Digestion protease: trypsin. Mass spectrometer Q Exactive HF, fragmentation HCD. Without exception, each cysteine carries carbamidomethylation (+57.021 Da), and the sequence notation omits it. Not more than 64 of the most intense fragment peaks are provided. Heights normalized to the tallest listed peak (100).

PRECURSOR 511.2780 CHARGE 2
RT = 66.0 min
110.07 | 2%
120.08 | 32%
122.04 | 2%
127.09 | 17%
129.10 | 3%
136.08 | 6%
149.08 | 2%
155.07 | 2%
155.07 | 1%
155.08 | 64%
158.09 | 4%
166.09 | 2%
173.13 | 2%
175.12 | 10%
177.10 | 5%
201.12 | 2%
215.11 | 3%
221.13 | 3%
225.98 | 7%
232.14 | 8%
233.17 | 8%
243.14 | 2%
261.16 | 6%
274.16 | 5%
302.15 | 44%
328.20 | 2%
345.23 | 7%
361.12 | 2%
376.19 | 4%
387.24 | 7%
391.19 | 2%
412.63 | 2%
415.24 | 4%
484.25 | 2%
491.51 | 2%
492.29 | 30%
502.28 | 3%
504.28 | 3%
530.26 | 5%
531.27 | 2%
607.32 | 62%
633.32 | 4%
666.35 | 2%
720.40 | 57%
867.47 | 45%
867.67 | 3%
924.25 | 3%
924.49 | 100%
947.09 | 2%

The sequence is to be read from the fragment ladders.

Precursor record: m/z 511.2780 | charge 2+ | neutral mass 1020.541 Da.

In the y series, reading runs from the C-terminus and begins at water plus a proton (19.018):
y1 175.12: +156.10 = R
y2 232.14: +57.02 = G
y3 345.23: +113.09 = L/I
y4 492.29: +147.06 = F
y5 607.32: +115.03 = D
y6 720.40: +113.08 = L/I
y7 867.47: +147.07 = F
y8 924.49: +57.02 = G
From the last y ion to the intact peptide (MH+): 97.06 = P

b ladder from the N-terminus, baseline proton = 1.007:
b2 155.08: +154.07 = tentatively G + P, order unknown
b3 302.15: +147.07 = F
b4 415.24: +113.09 = L/I
b5 530.26: +115.02 = D

The assignment is PGFLDFIGR, and calculation gives its mass as 1020.539 Da. The ladders do not distinguish L from I.

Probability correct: 99%
Fragment ions:
  120.08 F immonium
  127.09 a2
  155.08 b2
  158.09 y1-NH3
  175.12 y1
  215.11 y2-NH3
  232.14 y2
  233.17 FL-CO internal
  261.16 FL internal
  274.16 a3
  302.15 b3
  328.20 y3-NH3
  345.23 y3
  376.19 FLD internal
  387.24 a4
  415.24 b4
  492.29 y4
  502.28 parent-H2O^2+
  530.26 b5
  607.32 y5
  720.40 y6
  867.47 y7
  924.49 y8